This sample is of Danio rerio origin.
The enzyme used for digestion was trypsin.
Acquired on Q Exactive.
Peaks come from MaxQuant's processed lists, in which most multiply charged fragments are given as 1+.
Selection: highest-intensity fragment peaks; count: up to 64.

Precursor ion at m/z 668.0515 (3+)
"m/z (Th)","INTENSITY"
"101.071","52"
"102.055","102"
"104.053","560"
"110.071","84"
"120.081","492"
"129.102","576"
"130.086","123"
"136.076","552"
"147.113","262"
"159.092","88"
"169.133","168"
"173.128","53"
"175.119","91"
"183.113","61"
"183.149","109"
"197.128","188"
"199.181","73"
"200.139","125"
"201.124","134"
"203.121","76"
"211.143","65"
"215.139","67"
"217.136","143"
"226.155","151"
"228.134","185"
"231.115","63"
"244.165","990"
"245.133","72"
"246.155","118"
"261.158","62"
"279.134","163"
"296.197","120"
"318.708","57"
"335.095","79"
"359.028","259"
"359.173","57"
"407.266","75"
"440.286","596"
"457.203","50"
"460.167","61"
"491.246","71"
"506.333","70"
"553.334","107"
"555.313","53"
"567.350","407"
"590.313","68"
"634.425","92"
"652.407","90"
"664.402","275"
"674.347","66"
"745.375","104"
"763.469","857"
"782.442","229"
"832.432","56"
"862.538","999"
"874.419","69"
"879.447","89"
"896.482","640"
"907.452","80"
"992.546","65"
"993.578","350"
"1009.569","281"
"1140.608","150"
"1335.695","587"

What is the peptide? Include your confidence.
DLKPIPVVMLNLNDPVPK
P(correct): 0.99

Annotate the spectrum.
imm(M): 104.053
y1-18: 129.102
y1-17: 130.086
y1: 147.113
internal PV-28: 169.133
internal PI-28: 183.149
internal PV: 197.128
internal LN-28: 200.139
a2: 201.124
internal VM-28: 203.121
internal PI: 211.143
internal ML-28: 217.136
y2-18: 226.155
internal LN: 228.134
internal VM: 231.115
y2: 244.165
internal ML: 245.133
internal PVV: 296.197
internal MLN: 359.173
internal PIPV: 407.266
y4: 440.286
internal NLND: 457.203
internal PIPVV: 506.333
y5: 555.313
b5: 567.350
b6: 664.402
b7: 763.469
y7: 782.442
b8: 862.538
y8: 896.482
y9-17: 992.546
b9: 993.578
y9: 1009.569
y10: 1140.608

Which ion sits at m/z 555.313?
The ion at m/z 555.313 is y5, corresponding to the last 5 residues (DPVPK), charge 1+.

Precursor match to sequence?
Error in ppm: -0.3 (calculated m/z 668.0517).

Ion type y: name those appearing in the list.
y1, y2, y4, y5, y7, y8, y9 and y10.